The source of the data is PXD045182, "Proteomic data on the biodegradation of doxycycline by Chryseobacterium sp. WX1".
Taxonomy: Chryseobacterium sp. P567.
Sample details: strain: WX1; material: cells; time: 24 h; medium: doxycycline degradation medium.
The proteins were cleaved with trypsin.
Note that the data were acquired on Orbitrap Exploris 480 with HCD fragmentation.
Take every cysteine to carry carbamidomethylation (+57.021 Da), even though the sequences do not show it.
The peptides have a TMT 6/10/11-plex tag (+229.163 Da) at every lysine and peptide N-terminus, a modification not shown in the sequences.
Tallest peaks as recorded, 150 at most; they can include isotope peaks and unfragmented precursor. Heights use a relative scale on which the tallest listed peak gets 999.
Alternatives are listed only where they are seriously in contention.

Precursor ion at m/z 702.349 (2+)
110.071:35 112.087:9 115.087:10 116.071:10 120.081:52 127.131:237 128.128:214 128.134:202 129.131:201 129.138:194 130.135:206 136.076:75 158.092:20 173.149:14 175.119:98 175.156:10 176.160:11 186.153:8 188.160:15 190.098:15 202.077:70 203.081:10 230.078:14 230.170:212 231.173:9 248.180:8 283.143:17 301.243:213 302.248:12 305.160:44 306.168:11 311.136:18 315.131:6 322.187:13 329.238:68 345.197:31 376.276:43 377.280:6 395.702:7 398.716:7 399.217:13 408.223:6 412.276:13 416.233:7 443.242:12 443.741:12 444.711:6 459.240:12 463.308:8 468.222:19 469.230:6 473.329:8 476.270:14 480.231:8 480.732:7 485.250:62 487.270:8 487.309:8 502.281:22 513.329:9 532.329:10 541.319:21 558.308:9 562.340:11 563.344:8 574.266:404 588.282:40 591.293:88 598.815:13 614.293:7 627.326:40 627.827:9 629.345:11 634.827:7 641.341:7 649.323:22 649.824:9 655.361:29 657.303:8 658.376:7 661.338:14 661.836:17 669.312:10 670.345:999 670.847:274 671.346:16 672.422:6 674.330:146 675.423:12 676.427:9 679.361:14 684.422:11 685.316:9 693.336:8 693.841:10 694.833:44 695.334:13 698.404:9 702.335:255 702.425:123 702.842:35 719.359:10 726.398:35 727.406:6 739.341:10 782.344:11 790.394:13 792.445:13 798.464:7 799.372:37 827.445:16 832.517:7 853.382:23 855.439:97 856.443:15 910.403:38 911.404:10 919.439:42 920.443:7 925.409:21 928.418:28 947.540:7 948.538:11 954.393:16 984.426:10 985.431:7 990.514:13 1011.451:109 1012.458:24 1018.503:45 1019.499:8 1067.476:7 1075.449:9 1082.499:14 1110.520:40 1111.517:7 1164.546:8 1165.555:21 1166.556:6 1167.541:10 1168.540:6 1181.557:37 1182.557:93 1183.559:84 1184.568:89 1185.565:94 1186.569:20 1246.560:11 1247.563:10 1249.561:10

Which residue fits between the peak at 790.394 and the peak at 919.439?
Delta = 129.045; match: glutamate (E) (residue mass 129.043).

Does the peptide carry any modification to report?
Yes, the peptide bears oxidation on M2.

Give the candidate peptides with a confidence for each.
VM(ox)ENAEYFR
P(correct): 90%
Could also be: none in contention

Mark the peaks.
112.087: R-NH3 immonium
120.081: F immonium
127.131: reporter
128.128: reporter
128.134: reporter
129.131: reporter
129.138: reporter
130.135: reporter
136.076: Y immonium
158.092: y1-NH3
175.119: y1
230.170: whole tag
231.173: whole tag isotope
301.243: a1
302.248: a1 isotope
305.160: y2-NH3
315.131: internal-ENA
322.187: y2
329.238: b1
412.276: b2-CH4SO
468.222: y3-NH3
469.230: y3-NH3 isotope
476.270: b2
485.250: y3
541.319: b3-CH4SO
614.293: y4
655.361: b4-CH4SO
670.345: precursor-CH4SO(2+)
670.847: precursor-CH4SO(2+) isotope
671.346: precursor-CH4SO(2+) 2nd isotope
693.336: precursor-H2O(2+)
693.841: precursor-H2O(2+) isotope
719.359: b4
726.398: b5-CH4SO
727.406: b5-CH4SO isotope
782.344: y6-NH3
790.394: b5
799.372: y6
855.439: b6-CH4SO
856.443: b6-CH4SO isotope
910.403: y7-H2O
911.404: y7-H2O isotope
919.439: b6
920.443: b6 isotope
928.418: y7
1011.451: y8-CH4SO
1012.458: y8-CH4SO isotope
1018.503: b7-CH4SO
1019.499: b7-CH4SO isotope
1075.449: y8
1082.499: b7